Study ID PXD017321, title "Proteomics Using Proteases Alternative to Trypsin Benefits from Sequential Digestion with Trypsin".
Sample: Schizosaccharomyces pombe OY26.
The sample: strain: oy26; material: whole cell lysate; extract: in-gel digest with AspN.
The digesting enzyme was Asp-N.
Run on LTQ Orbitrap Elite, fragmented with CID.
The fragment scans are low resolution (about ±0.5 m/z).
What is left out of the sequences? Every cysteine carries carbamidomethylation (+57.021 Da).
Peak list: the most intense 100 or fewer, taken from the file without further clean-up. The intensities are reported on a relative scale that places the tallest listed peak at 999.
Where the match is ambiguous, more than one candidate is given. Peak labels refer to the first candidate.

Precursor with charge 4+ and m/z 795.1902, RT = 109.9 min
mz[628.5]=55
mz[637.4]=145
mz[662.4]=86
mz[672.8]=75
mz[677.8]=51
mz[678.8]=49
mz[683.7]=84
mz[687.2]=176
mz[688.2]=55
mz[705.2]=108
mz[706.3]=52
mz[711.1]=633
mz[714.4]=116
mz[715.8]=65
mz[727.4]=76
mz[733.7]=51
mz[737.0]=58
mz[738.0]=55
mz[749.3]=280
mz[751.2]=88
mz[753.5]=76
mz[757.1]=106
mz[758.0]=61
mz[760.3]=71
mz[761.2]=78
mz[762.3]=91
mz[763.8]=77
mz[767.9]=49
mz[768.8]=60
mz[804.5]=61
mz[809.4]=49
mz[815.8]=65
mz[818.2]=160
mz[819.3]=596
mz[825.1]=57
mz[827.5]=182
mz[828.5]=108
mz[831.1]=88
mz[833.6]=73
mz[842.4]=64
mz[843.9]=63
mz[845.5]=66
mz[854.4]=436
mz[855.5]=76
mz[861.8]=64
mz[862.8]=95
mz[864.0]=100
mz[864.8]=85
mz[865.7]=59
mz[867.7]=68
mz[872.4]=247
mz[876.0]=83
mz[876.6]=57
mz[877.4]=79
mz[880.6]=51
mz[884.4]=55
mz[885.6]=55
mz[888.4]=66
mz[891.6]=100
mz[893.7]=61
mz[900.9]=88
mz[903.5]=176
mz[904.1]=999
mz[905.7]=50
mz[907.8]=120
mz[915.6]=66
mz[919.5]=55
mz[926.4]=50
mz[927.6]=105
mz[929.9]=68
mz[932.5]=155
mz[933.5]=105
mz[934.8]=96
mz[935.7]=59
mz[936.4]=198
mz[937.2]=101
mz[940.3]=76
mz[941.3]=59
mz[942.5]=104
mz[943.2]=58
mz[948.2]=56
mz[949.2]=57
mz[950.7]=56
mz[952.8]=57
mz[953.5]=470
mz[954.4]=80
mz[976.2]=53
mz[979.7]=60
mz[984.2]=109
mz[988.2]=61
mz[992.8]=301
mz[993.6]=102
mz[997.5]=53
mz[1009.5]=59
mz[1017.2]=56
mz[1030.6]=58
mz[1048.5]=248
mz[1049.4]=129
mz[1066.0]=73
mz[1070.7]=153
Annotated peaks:
- 827.5: y7
- 854.4: y15++
- 953.5: y17++ +VV
- 711.1: y19+++ +PQ
- 804.5: b7
- 1048.5: b9 +ED
- 637.4: b11++ +PQ
- 828.5: y7 iso1
- 1049.4: b9 iso1
Possible sequences:
- DNM(+15.99)SKLVEDPQVVAPFLPKLLPGLYHIK (99%)
Chemical formula: C148H237N35O40S
Calculated monoisotopic mass: 3176.7308 Da
Precursor error: +0.3 ppm
Intensity explained: 21%
Backbone bonds with an ion: 5 of 27
Protein: Elongation factor 3 (tef3, O94489)
Location: 276-303
Organism: Schizosaccharomyces pombe